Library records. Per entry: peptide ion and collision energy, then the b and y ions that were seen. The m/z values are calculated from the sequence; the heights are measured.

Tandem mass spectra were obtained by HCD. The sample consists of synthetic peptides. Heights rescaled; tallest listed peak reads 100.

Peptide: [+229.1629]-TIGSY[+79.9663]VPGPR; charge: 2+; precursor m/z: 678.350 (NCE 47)
175.119 55 y1
272.172 50 y2
329.193 18 y3
331.218 91 b1
426.246 100 y4
444.302 37 b2
501.323 41 b3
525.314 12 y5
588.355 77 b4
768.344 3 y6
831.385 28 b5
855.376 6 y7
912.398 15 y8
930.453 8 b6
1025.482 11 y9
1084.528 2 b8

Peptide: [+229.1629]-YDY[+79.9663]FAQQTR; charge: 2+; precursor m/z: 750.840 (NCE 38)
175.119 70 y1
276.167 25 y2
393.234 35 b1
404.225 24 y3
508.260 100 b2
532.284 18 y4
603.321 15 y5
750.389 18 y6
898.359 57 b4
969.396 52 b5
993.419 42 y7
1097.454 33 b6
1108.446 26 y8
1225.513 8 b7

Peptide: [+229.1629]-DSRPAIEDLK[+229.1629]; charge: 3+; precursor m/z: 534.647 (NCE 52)
294.669 14 b3(2+)
343.195 6 b4(2+)
345.197 100 b1
367.218 3 y4(2+)
376.276 65 y1
378.714 9 b5(2+)
432.229 31 b2
435.256 3 b6(2+)
489.360 45 y2
499.777 6 b7(2+)
557.291 16 b8(2+)
588.330 4 b3
604.387 11 y3
629.372 1 y9(2+)
685.383 2 b4
733.429 9 y4
756.420 2 b5
846.513 2 y5
917.551 2 y6
998.547 1 b7
1113.574 2 b8

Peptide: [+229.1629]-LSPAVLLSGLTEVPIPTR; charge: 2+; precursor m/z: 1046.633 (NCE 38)
175.119 24 y1
276.167 2 y2
343.254 100 b1
373.219 27 y3
430.286 73 b2
486.303 1 y4
527.339 2 b3
583.356 20 y5
598.376 24 b4
682.425 24 y6
697.445 23 b5
810.529 16 b6
912.515 4 y8
923.613 7 b7
1010.645 4 b8
1025.599 2 y9
1067.666 4 b9
1082.620 7 y10
1169.652 13 y11
1180.750 3 b10
1281.798 1 b11
1282.737 10 y12
1395.821 8 y13
1410.841 2 b12
1662.979 3 y16

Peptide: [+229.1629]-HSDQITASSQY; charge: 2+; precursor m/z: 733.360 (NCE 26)
182.081 4 y1
310.140 34 y2
367.229 6 b1
397.172 18 y3
405.719 24 b5(2+)
454.261 3 b2
456.243 53 b6(2+)
484.204 15 y4
491.761 51 b7(2+)
535.277 46 b8(2+)
555.241 10 y5
569.288 30 b3
578.793 13 b9(2+)
642.823 32 b10(2+)
656.289 14 y6
697.347 39 b4
769.373 2 y7
810.431 100 b5
897.431 1 y8
911.478 64 b6
982.516 97 b7
1069.548 64 b8
1156.580 39 b9
1284.638 5 b10

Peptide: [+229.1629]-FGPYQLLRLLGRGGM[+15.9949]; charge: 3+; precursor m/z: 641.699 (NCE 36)
166.053 36 y1
223.075 9 y2
280.096 9 y3
377.239 36 b1
434.260 100 b2
493.219 27 y5
531.313 9 b3
602.856 64 b8(2+)
615.361 18 y11(2+)
659.398 27 b9(2+)
694.376 73 b4
715.940 45 b10(2+)
719.387 36 y7
744.450 27 b11(2+)
773.930 27 y14(2+)
822.435 91 b5
875.488 27 y8
935.519 27 b6

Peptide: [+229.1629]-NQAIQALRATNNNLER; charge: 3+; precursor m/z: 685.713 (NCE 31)
175.119 100 y1
304.162 4 y2
344.213 17 b1
417.246 4 y3
472.272 21 b2
531.289 4 y4
543.309 46 b3
562.841 21 b8(2+)
598.359 4 b9(2+)
636.344 8 y11(2+)
645.331 8 y5
648.883 8 b10(2+)
656.393 42 b4
700.374 4 y12(2+)
705.904 17 b11(2+)
756.916 8 y13(2+)
759.374 12 y6
762.926 29 b12(2+)
784.451 17 b5
792.434 21 y14(2+)
819.947 54 b13(2+)
855.489 21 b6
856.464 25 y15(2+)
860.422 17 y7
876.489 17 b14(2+)
931.459 21 y8
941.011 62 b15(2+)

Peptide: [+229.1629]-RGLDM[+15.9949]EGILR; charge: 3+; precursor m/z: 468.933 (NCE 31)
175.119 24 y1
193.639 2 b1(2+)
222.150 3 b2(2+)
278.692 1 b3(2+)
288.203 5 y2
336.206 100 b4(2+)
401.287 2 y3
409.723 2 b5(2+)
458.309 20 y4
474.245 3 b6(2+)
502.755 9 b7(2+)
559.297 13 b8(2+)
587.351 9 y5
615.839 6 b9(2+)
671.404 9 b4
734.387 10 y6

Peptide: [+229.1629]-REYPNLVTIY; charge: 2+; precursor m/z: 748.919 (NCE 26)
182.081 3 y1
295.165 9 y2
396.213 3 y3
445.240 3 b5(2+)
501.782 20 b6(2+)
515.314 4 b2
551.316 48 b7(2+)
601.840 100 b8(2+)
658.382 72 b9(2+)
678.377 6 b3
819.461 2 y7
889.473 4 b5
982.524 2 y8
1002.557 9 b6
1101.625 26 b7
1202.673 21 b8
1315.757 2 b9

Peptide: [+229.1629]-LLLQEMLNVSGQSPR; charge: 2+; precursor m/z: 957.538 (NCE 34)
175.119 18 y1
272.172 19 y2
343.254 100 b1
359.204 7 y3
456.338 92 b2
487.262 3 y4
544.284 11 y5
569.422 50 b3
631.316 21 y6
697.481 33 b4
730.384 12 y7
826.524 48 b5
844.427 21 y8
1070.648 22 b7
1088.552 40 y10
1184.691 24 b8
1217.594 40 y11
1283.760 15 b9
1345.653 53 y12
1370.792 5 b10
1427.813 4 b11
1458.737 59 y13
1555.872 7 b12
1571.821 55 y14
1642.904 3 b13
1739.956 10 b14

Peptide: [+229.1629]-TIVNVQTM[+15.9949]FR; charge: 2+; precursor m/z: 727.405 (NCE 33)
175.119 54 y1
322.187 21 y2
331.218 100 b1
444.302 82 b2
469.223 3 y3
543.370 53 b3
570.270 6 y4
657.413 60 b4
698.329 9 y5
756.482 62 b5
797.397 6 y6
884.540 38 b6
911.440 20 y7
985.588 20 b7
1010.509 20 y8
1123.593 12 y9
1132.623 5 b8
1279.692 5 b9